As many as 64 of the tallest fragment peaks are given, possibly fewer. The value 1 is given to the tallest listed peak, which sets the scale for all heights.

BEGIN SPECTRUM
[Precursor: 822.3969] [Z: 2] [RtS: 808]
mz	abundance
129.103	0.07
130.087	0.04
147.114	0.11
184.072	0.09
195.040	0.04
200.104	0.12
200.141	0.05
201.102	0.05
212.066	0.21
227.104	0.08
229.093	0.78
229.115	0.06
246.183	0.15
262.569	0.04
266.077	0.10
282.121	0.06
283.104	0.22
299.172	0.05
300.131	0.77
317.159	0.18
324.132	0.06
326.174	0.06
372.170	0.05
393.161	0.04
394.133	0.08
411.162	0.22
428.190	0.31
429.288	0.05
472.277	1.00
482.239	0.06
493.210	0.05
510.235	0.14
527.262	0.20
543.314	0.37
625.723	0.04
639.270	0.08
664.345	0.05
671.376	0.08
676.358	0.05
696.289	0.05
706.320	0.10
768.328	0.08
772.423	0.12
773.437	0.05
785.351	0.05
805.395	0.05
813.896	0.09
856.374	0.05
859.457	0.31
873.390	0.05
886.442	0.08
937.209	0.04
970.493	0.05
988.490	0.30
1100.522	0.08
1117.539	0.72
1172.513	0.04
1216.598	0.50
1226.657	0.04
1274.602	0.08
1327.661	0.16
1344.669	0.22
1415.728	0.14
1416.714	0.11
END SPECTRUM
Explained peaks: 147.114 y1; 246.183 y2; 472.277 y4; 543.314 y5; 671.376 y6; 772.423 y7; 859.457 y8; 988.490 y9; 1117.539 y10; 1216.598 y11; 1344.669 y12; 1415.728 y13; 229.093 b2; 300.131 b3; 428.190 b4; 527.262 b5; 785.351 b7; 1172.513 b11; 129.103 y1-H2O; 130.087 y1-NH3; 970.493 y9-H2O; 1100.522 y10-NH3; 1327.661 y12-NH3; 212.066 b2-NH3; 282.121 b3-H2O; 283.104 b3-NH3; 411.162 b4-NH3; 510.235 b5-NH3; 639.270 b6-NH3; 768.328 b7-NH3; 201.102 a2; 813.896 precursor-NH3++; 200.104 int(AQ); 227.104 int(PE); 299.172 int(AQV); 326.174 int(PEV)
ID: NNAQVEESTQAPEVK (very high)
Chemical formula: C67H110N20O28
Error: -0.4 ppm
Organism: Cellulophaga lytica
Measured neutral mass: 1642.779 Da
Residues the ladder does not order: P12-E13

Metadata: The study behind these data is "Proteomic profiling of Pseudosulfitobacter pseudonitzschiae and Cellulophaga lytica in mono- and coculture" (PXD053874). The study's record names Cellulophaga lytica and Pseudosulfitobacter pseudonitzschiae. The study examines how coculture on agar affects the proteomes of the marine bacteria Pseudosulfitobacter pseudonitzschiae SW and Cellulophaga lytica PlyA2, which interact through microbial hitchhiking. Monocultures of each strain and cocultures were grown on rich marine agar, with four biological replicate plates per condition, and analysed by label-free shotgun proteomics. Digested with trypsin. Tandem mass spectra were obtained on Orbitrap Exploris 480 by means of HCD fragmentation.